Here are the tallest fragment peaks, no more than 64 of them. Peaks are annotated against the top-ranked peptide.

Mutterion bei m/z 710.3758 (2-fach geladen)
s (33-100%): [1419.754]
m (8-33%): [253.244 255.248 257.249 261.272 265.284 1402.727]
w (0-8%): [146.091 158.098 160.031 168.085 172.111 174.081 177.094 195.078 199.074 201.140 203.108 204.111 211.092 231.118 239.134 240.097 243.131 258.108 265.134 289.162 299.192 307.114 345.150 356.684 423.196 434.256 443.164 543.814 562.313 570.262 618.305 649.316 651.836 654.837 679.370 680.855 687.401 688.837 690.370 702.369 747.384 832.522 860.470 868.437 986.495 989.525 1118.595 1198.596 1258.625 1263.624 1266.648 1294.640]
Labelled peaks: 986.495 [y8] | 434.256 [b1] | 562.313 [b2] | 690.370 [b3] | 747.384 [b4] | 860.470 [b5] | 989.525 [b6] | 356.684 [y6-H2O++]
Sequences that fit:
1. [TMTpro]-EQQGLEQQR (probable, 90%)
Modified residues: a TMTpro tag on the N-terminus | Explained intensity: 4% | Backbone bonds with an ion: 6 of 8 | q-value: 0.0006 | From protein: Kinesin family member 16B (Kif16b, A0A8C2QNM2) | Residues: 687-695 | Measured neutral mass: 1418.737 Da

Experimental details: Sample species: Cricetulus griseus. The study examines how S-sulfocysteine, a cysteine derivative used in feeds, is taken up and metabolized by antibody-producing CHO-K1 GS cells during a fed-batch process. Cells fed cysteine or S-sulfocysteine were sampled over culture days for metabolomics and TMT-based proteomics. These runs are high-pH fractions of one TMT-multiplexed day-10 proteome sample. Sample details: run type: fraction series; strain: CHO-K1 GS; material: cells; extract: tryptic peptides, high pH reversed-phase fraction; fraction: fraction 1. The digest was prepared with trypsin. Acquisition was done on timsTOF Pro.